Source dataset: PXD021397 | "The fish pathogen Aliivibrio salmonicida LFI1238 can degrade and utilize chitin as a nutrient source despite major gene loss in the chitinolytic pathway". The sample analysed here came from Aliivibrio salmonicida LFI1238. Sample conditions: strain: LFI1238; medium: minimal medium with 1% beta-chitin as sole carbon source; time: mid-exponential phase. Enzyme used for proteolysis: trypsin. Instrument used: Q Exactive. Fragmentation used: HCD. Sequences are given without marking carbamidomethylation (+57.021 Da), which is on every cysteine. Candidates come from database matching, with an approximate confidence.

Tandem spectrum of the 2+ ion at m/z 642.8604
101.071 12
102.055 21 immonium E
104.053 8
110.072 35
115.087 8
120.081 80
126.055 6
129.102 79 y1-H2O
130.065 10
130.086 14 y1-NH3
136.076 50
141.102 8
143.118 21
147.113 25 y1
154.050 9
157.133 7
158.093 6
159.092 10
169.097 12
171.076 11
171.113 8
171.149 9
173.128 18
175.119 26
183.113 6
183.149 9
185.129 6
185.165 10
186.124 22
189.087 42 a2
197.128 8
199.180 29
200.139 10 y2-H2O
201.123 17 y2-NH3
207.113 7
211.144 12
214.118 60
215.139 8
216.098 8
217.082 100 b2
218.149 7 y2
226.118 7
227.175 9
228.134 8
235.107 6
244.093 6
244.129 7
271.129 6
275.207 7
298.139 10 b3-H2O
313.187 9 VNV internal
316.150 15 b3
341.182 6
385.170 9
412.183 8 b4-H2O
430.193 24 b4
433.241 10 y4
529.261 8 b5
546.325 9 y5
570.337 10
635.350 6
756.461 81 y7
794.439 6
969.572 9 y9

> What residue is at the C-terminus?
It is lysine (K).

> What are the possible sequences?
SEVNVPLLNTAK
Probability: 99%

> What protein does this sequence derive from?
Glutathione-regulated potassium-efflux system ancillary protein (VSAL_II0407, B6ER31), residues 20 to 31.